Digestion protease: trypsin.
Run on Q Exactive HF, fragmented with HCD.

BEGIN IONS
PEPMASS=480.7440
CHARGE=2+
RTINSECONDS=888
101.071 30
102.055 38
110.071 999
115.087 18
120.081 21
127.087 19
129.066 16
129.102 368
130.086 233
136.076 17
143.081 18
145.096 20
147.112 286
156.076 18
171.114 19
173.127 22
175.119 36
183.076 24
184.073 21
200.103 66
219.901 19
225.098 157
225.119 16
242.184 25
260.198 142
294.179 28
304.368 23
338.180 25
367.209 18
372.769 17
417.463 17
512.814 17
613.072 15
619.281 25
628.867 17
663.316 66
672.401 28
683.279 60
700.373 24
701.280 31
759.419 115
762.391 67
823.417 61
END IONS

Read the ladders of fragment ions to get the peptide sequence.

The precursor ion at m/z 480.7440 carries charge 2+, so its neutral mass is 959.473 Da.

y series, C-terminal end first, starting from the mass of water plus a proton (19.018):
y1 147.112: +128.094 = K
y2 260.198: +113.086 = L/I
y? 823.417: +563.219 = a gap of unknown composition
Beyond the last y ion, up to the whole peptide (MH+): 137.06 = H

We read the b series from the N-terminus, starting from a proton (1.007):
b2 225.098: +224.091 = possibly H + S (order not shown)
b3 338.180: +113.082 = L/I
b? 701.280: +363.100 = a gap of unknown composition
Subtract the last b ion from the whole peptide (MH+, less water): 241.19 = possibly K + L/I (order not shown)

b 225.098 plus y 823.417 differs from the neutral mass plus two protons by 87.03 = S

These steps get as far as HSL<gap 363.100>LK, leaving the gaps open. I and L are not distinguished.

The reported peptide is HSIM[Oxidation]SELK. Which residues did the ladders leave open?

- M[Oxidation]SE: calculated 363.110, observed 363.100
Whole peptide: calculated 959.475 Da, measured 959.473.

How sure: 0.98
Interpreted peaks:
ion	m/z
y1+	147.112
y2+	260.198
y7+	823.417
b2+	225.098
b3+	338.180
b6+	701.280
y1-H2O+	129.102
y1-NH3+	130.086
y2-H2O+	242.184
y7-CH4SO+	759.419
b6-H2O+	683.279
imm(E)	102.055
imm(H)	110.071